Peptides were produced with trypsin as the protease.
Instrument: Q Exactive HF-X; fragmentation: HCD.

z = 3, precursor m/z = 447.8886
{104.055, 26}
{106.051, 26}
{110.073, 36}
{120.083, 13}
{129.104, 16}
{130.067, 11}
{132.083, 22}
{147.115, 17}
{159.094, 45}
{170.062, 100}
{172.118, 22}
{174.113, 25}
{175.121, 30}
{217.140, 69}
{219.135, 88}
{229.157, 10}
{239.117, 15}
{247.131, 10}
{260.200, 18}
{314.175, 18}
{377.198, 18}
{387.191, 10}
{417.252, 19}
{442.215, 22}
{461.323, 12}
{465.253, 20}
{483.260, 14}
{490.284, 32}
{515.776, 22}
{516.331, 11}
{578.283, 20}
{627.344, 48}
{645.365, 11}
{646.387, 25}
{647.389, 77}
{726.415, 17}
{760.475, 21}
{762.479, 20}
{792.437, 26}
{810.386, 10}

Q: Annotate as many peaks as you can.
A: y1+ at 175.121 | y2+ at 377.198 | y3+ at 490.284 | y4+ at 627.344 | y4++ at 314.175 | y5+ at 726.415 | y9++ at 578.283 | y7-H2O++ at 483.260 | precursor-NH3+++ at 442.215 | immonium H at 110.073 | immonium W at 159.094

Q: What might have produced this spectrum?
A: WGDEQVHIW(+15.99)R
Probability correct: 90%
Also possible: none

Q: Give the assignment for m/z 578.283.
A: That's y9++ at m/z 578.283, in other words the last 9 residues (GDEQVHIWR), charge 2+.